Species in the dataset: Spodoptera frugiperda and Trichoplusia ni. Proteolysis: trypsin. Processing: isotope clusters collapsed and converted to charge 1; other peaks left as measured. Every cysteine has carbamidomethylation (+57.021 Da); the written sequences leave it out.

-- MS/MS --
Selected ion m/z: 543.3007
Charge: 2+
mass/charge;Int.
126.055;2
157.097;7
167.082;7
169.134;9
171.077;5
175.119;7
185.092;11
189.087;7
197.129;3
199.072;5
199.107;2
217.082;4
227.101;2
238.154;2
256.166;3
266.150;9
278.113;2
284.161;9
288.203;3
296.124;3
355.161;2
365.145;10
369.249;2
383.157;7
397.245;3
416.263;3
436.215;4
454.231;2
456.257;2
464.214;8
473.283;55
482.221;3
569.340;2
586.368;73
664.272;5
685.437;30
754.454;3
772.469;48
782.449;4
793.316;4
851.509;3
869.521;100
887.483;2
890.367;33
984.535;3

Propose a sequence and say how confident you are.
ESPSVLGQLR
Probability: 0.99

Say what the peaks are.
157.097 int(SP-CO), 167.082 int(SP-H2O), 175.119 y1, 185.092 int(SP), 189.087 a2, 199.072 b2-H2O, 217.082 b2, 266.150 int(PSV-H2O), 284.161 int(PSV), 288.203 y2, 296.124 b3-H2O, 383.157 b4-H2O, 397.245 int(PSVL), 416.263 y3, 456.257 y4-NH3, 473.283 y4, 482.221 b5-H2O, 569.340 y5-NH3, 586.368 y5, 685.437 y6, 754.454 y7-H2O, 772.469 y7, 851.509 y8-H2O, 869.521 y8

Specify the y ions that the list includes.
y1, y2, y3, y4, y5, y6, y7 and y8.

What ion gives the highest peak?
m/z 869.521 = y8; the last 8 residues (PSVLGQLR), charge 1+.

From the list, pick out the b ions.
b2.

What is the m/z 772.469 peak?
m/z 772.469: y7, the last 7 residues (SVLGQLR), charge 1+.